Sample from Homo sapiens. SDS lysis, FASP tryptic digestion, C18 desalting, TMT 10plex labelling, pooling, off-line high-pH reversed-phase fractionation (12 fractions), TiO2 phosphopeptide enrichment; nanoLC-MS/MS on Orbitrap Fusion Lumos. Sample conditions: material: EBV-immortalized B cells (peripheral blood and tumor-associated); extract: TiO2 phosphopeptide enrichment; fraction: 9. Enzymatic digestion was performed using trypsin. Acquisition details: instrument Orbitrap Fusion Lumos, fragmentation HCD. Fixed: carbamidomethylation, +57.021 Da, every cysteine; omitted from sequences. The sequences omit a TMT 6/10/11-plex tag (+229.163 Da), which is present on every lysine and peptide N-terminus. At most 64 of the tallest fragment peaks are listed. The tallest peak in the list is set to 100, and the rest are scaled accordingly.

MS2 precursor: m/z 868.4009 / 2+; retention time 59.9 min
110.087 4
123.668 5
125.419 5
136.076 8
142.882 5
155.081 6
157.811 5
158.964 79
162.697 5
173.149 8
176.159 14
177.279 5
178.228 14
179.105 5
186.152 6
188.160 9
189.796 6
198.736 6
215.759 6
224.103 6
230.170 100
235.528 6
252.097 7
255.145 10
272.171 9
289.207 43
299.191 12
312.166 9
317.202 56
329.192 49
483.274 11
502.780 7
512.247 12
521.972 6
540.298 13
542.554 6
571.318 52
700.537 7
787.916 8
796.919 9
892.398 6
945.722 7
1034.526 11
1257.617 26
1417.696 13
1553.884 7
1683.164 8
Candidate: SPS(ph)GPPAM(ox)DLEGPR, probability 80%; or S(ph)PSGPPAM(ox)DLEGPR, probability 10%
The site of the modification is ambiguous.
Protein: Amyloid-beta A4 precursor protein-binding family A member 3 (APBA3, O96018) | Protein positions: 9-22
Ion assignments for the first candidate:
272.171,y2
329.192,y3
571.318,y5
317.202,b1
255.145,y2-NH3
312.166,y3-NH3
1034.526,y10-CH4SO
483.274,b3-H3PO4
540.298,b4-H3PO4
289.207,a1
230.170,cleaved tag